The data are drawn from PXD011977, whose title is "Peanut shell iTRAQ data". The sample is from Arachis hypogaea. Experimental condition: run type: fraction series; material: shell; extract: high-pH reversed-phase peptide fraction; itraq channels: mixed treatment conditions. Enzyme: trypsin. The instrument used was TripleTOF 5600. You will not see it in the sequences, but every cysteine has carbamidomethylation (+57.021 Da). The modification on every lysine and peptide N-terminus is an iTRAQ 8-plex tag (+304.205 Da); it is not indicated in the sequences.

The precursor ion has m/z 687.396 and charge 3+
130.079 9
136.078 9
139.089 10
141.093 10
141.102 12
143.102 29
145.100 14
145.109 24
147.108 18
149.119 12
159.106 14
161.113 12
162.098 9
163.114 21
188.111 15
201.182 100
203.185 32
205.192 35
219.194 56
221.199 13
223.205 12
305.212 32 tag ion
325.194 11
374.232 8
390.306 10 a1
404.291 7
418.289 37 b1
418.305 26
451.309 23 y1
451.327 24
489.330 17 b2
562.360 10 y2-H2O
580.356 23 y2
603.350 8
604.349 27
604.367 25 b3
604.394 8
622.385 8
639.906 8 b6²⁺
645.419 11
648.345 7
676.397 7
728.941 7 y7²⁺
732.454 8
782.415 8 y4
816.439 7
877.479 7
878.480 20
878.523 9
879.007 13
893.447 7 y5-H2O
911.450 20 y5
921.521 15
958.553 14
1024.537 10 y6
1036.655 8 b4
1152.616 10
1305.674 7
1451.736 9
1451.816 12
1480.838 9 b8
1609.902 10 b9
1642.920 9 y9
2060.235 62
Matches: {"LADKLESDEK": "99%"}
Modified residues: only the fixed ones
Elemental formula: C69[13C]21H154N21[15N]3O29
Monoisotopic mass: 2059.1929 Da
Precursor neutral mass: 2059.166 Da
Order not fixed by the main ion series: S7-D8